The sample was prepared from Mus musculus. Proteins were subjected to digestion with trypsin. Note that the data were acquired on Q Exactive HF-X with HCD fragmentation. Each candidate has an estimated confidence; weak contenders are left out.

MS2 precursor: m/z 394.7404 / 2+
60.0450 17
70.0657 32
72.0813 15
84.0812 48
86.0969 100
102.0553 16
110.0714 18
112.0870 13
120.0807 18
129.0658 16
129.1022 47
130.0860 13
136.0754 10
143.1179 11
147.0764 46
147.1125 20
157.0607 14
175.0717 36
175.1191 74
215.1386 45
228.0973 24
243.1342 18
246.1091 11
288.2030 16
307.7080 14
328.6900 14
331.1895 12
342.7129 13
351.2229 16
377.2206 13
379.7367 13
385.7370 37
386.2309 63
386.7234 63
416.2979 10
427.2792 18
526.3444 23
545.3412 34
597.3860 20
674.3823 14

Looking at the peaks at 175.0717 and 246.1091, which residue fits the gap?
Difference 71.0374, in line with alanine (A) (residue mass 71.0371).

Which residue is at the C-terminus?
R, arginine.

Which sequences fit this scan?
SSAVRLR
ID confidence: fairly high

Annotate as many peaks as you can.
175.1191	y1
288.2030	y2
307.7080	y5²⁺
351.2229	y6²⁺
175.0717	b2
246.1091	b3
427.2792	y3-NH3
526.3444	y4-NH3
597.3860	y5-NH3
342.7129	y6-NH3²⁺
157.0607	b2-H2O
228.0973	b3-H2O
60.0450	a1
147.0764	a2
385.7370	parent-H2O²⁺
386.2309	parent-NH3²⁺
72.0813	V immonium
86.0969	L/I immonium
112.0870	R-NH3 immonium

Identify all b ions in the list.
b2 and b3.

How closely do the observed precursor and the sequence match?
With a calculated m/z of 394.7405, the error comes to -0.2 ppm.